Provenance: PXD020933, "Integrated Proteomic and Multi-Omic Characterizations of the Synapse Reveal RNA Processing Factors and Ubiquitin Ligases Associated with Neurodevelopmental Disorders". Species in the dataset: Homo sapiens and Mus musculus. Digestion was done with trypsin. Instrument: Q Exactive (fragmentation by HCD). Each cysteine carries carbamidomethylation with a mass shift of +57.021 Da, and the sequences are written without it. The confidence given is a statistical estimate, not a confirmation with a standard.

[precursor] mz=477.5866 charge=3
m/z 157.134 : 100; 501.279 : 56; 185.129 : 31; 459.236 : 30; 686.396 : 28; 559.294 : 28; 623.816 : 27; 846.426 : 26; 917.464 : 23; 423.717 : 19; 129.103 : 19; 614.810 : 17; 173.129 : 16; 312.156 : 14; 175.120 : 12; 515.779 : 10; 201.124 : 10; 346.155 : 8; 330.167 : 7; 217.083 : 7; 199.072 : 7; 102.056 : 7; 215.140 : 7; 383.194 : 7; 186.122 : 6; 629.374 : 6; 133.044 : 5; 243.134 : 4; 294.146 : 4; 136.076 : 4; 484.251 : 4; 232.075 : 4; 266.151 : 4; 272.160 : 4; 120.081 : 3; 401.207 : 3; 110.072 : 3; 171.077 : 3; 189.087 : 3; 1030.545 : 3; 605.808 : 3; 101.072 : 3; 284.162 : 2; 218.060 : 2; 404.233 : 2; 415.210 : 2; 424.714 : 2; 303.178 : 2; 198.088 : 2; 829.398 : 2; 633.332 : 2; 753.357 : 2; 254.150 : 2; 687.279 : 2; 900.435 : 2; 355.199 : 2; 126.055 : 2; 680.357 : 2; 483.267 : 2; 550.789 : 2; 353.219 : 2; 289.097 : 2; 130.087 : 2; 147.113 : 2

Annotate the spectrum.
101.072 Q immonium, 133.044 C(cam) immonium, 157.134 a2, 173.129 SL-28 internal, 175.120 y1, 185.129 b2, 186.122 GK internal, 189.087 Q[+0.9840]S-28 internal, 199.072 Q[+0.9840]S-18 internal, 201.124 SL internal, 215.140 LQ[+0.9840]-28 internal, 217.083 Q[+0.9840]S internal, 218.060 CG internal, 232.075 AC internal, 243.134 LQ[+0.9840] internal, 254.150 SLA-18 internal, 272.160 SLA internal, 289.097 ACG internal, 303.178 y2, 312.156 LQ[+0.9840]S-18 internal, 330.167 LQ[+0.9840]S internal, 346.155 CGK internal, 383.194 b4-18, 401.207 b4, 423.717 y7^2, 459.236 y8^2, 483.267 y4-18, 484.251 y4-17, 501.279 y4, 515.779 y9^2, 559.294 y10^2, 614.810 y11-18^2, 623.816 y11^2, 629.374 y5, 680.357 y12^2, 686.396 y6, 829.398 y7-17, 846.426 y7, 900.435 y8-17, 917.464 y8, 1030.545 y9

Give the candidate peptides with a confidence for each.
  ALQ[+0.9840]SLACGKPTQR 99%

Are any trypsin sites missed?
None.